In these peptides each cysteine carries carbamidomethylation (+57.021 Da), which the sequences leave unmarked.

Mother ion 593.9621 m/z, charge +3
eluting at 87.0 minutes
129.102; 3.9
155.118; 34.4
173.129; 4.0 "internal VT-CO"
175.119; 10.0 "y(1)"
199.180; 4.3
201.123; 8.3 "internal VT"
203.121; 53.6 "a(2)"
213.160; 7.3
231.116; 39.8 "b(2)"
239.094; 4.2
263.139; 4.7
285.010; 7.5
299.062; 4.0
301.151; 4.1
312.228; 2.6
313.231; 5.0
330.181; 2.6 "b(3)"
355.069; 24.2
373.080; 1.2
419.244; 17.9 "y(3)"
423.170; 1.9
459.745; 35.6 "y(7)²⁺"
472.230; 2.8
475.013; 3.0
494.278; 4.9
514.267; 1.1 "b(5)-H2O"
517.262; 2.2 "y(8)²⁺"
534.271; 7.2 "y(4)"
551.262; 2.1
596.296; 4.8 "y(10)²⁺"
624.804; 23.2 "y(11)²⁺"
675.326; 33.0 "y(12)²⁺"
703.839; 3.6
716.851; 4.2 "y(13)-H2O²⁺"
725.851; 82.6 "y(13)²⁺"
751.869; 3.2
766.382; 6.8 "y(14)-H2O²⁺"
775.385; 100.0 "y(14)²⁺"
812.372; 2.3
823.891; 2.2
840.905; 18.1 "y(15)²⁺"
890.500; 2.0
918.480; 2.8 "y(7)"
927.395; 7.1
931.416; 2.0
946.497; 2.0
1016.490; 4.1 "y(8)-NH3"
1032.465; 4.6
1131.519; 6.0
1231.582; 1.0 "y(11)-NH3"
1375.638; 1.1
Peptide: VMVTTGGTDLRDDIMR
ID confidence: confident
Matched intensity: 75%
Bonds covered: 11 of 15
Species: Caenorhabditis elegans
Precursor neutral mass: 1778.864 Da
Order not fixed by the main ion series: G7-T8, L10-D12, I14-M15

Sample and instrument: The sample under study is from Caenorhabditis elegans. Experimental condition: material: whole worms; extract: tryptic digest of worm lysate. Enzyme: trypsin. The experiment used Q Exactive as its mass spectrometer.